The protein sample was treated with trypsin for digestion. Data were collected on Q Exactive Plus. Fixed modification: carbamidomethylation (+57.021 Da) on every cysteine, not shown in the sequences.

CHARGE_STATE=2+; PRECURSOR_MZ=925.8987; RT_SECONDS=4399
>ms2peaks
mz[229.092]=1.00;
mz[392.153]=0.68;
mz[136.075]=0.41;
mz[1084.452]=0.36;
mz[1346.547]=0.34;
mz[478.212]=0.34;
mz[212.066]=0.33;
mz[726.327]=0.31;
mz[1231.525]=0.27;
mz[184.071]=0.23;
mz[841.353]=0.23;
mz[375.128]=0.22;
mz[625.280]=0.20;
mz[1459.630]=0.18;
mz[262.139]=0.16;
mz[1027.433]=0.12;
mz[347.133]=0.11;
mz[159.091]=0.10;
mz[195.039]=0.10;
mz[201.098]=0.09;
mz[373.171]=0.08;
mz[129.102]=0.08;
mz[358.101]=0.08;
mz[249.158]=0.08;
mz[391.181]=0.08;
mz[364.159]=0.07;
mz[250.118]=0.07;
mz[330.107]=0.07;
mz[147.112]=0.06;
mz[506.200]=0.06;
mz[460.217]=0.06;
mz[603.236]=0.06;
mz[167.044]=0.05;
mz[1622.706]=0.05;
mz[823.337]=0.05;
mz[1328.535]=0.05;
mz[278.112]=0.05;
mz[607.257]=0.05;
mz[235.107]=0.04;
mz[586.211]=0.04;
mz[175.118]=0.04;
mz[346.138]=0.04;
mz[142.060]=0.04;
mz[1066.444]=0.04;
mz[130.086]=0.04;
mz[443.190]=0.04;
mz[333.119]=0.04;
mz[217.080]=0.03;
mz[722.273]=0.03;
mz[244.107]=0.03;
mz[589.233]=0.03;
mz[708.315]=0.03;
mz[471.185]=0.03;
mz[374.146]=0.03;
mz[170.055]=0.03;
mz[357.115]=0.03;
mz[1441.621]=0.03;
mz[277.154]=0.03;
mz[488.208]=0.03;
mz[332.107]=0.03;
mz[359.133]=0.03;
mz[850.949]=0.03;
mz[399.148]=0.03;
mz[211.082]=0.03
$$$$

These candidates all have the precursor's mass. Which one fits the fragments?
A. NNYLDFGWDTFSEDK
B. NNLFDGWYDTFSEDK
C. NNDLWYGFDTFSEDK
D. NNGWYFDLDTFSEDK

A fits best. Matching b and y ions: 15 for A, 9 for B, 9 for C and 9 for D.

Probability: 99%
Annotated peaks:
229.092 → b2
392.153 → b3
136.075 → imm(Y)
1084.452 → y9
1346.547 → y11
478.212 → y4
212.066 → b2-17
726.327 → y6
1231.525 → y10
841.353 → y7
375.128 → b3-17
625.280 → y5
1459.630 → y12
262.139 → y2
1027.433 → y8
159.091 → imm(W)
201.098 → a2
373.171 → y3-18
129.102 → y1-18
249.158 → internal YL-28
391.181 → y3
364.159 → a3
250.118 → internal NY-28
147.112 → y1
506.200 → internal DFGW
603.236 → b5-17
1622.706 → y13
823.337 → y7-18
1328.535 → y11-18
278.112 → internal NY
607.257 → y10-18^2
235.107 → internal FS
1066.444 → y9-18
130.086 → y1-17
217.080 → internal DT
244.107 → internal GW
708.315 → y6-18
374.146 → b3-18
1441.621 → y12-18
277.154 → internal YL
488.208 → b4-17
332.107 → internal SED
359.133 → internal GWD
211.082 → b2-18